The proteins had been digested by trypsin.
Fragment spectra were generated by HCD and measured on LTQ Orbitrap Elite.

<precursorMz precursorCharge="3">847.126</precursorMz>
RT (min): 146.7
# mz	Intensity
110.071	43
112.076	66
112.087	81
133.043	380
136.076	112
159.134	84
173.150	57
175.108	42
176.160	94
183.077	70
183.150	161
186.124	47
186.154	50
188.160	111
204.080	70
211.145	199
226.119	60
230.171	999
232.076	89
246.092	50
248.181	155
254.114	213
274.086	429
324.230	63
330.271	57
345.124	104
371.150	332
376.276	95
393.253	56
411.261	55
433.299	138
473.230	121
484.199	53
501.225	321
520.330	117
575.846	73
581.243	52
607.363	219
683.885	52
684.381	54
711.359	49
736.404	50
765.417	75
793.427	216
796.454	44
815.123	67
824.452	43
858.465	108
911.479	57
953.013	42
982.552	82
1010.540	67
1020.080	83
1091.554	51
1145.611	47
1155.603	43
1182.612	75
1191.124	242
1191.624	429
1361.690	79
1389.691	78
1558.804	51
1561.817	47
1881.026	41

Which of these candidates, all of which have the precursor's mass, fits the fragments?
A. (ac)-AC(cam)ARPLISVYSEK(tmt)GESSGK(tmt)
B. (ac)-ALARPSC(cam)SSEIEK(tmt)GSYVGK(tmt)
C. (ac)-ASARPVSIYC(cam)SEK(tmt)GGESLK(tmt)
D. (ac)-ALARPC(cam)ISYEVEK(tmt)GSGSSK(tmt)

A

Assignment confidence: very strong, 99%
Annotated peaks: {"intact tag": 230.171, "b2": 274.086, "Imm-C(cam)": 133.043, "b4": 501.225, "y4": 607.363, "y6": 793.427, "y2": 433.299, "a4": 473.230, "y3": 520.330, "Imm-Y": 136.076, "y12^2": 858.465, "b3": 345.124, "y1": 376.276, "y15^2": 1020.080, "a9": 982.552, "Imm-R-NH3": 112.087, "a12": 1361.690, "b12": 1389.691, "y10^2": 765.417, "y7^2": 575.846, "b9": 1010.540, "PLI internal": 324.230, "b8": 911.479, "PLIS internal": 411.261, "y9^2 isotope": 684.381, "b4-NH3": 484.199, "y9^2": 683.885, "y5": 736.404, "a2": 246.092, "b6": 711.359, "a7": 796.454, "b10-H2O": 1155.603, "b7": 824.452}